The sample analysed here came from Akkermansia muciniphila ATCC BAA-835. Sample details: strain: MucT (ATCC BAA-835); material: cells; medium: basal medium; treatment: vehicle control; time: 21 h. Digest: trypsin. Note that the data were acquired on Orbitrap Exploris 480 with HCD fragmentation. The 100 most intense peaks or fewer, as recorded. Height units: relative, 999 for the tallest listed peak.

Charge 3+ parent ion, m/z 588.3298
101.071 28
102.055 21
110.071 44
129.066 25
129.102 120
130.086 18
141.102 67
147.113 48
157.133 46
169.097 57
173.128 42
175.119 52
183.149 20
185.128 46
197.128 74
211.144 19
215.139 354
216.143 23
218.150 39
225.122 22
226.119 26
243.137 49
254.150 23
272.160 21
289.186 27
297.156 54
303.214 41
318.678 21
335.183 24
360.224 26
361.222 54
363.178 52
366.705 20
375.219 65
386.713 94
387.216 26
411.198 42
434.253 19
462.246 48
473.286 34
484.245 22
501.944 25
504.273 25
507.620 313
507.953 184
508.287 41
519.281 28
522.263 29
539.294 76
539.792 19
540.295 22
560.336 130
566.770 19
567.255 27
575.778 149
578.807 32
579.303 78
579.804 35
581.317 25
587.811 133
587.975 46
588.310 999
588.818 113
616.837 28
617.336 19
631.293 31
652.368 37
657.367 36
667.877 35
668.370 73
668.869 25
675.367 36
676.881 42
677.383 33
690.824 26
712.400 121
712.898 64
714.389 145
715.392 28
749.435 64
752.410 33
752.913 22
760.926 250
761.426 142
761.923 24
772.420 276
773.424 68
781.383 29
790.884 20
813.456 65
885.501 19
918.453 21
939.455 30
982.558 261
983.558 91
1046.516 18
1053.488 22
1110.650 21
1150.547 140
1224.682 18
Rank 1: EIPAQNKPLPDSLAAAK
Confidence: confident, 99%
PTMs: none | Molecular formula: C78H131N21O25 | Theoretical neutral mass: 1761.9625 Da | Precursor mass error: +2.9 ppm | Bonds covered: 13 of 16 | Species: Akkermansia muciniphila | Observed mass: 1761.968 Da | Order taken from the database: E1-I2, Q5-N6, S12-L13
Interpreted peaks: a2 = 215.139, y15 3+ = 507.620, y8 = 772.420, y10 = 982.558, y15 2+ = 760.926, y15 3+ 13C = 507.953, y15 2+ 13C = 761.426, y6 = 560.336, y14 2+ = 712.400, y1-H2O = 129.102, y8 2+ = 386.713, y10 13C = 983.558, int. PAQNK = 539.294, y13-NH3 2+ = 668.370, y8 13C = 773.424, int. PA-CO = 141.102, y14 2+ 13C = 712.898, int. PA = 169.097, int. PAQ = 297.156, b2 = 243.137, y1 = 147.113, int. LA = 185.128, int. LA-CO = 157.133, y13 2+ = 676.881, int. PAQN = 411.198, y15 3+ 13C2 = 508.287, y2 = 218.150, y7 = 675.367, y13-H2O 2+ = 667.877, y15-NH3 2+ = 752.410, y13 2+ 13C = 677.383, imm(Q) = 101.071, y3 = 289.186, y4 = 360.224, y8 2+ 13C = 387.216, y13-NH3 2+ 13C = 668.869, y15 2+ 13C2 = 761.923, a2 13C = 216.143, int. PAQNK 13C = 540.295, y15-NH3 2+ 13C = 752.913, b2-H2O = 225.122, y11 = 1110.650, y3-NH3 = 272.160, a1 = 102.055, int. IP-CO = 183.149, y9 = 885.501, int. IP = 211.144, y9-H2O 2+ = 434.253, y1-NH3 = 130.086